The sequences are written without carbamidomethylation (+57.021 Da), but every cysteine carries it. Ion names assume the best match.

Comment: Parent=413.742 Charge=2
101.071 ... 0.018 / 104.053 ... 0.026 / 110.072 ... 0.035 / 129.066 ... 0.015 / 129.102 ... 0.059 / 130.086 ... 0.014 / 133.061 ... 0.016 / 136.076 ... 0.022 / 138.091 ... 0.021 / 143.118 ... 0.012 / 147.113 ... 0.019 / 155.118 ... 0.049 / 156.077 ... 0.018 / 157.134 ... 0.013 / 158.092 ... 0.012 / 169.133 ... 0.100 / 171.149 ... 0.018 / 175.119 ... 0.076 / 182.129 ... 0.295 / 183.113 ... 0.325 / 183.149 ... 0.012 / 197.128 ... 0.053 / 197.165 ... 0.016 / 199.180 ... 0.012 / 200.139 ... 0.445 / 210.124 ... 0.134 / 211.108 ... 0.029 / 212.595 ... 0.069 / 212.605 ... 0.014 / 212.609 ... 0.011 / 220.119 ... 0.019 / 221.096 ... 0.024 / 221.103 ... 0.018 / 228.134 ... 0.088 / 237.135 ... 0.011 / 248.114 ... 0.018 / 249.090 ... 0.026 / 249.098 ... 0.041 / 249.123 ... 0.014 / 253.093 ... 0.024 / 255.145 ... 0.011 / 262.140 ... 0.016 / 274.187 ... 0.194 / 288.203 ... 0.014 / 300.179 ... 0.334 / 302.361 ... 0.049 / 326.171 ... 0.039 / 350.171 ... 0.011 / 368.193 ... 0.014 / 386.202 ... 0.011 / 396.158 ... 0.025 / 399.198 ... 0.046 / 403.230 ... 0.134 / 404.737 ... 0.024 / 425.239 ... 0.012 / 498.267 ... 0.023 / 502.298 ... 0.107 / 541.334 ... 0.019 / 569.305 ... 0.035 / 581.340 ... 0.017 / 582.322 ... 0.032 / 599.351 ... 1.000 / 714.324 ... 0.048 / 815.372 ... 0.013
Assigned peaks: a1 101.071 | y1-NH3 158.092 | internal VP-CO 169.133 | y1 175.119 | internal VP 197.128 | a2 200.139 | b2-H2O 210.124 | b2-NH3 211.108 | b2 228.134 | y2 274.187 | y5^2 300.179 | internal PVE 326.171 | y3-NH3 386.202 | y3 403.230 | prec-H2O^2 404.737 | internal VPVE 425.239 | y4 502.298 | y5-H2O 581.340 | y5-NH3 582.322 | y5 599.351
Best candidate: QVPVEVR
Est. probability: 99%
Other possibilities: none close
PTMs: none
Chemical formula: C36H63N11O11
Calculated mass: 825.4709 Da
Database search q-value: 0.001
Protein: Small ribosomal subunit protein uS7 (rpsG, Q5ZYP7)
Taxon: Legionella pneumophila
Peptide ends: one end was not made by the enzyme
Residues whose order the peaks leave open: Q1-V2

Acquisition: Material from Legionella pneumophila was analysed. The peptides result from digestion with trypsin. Fragment spectra were generated by HCD and measured on Q Exactive.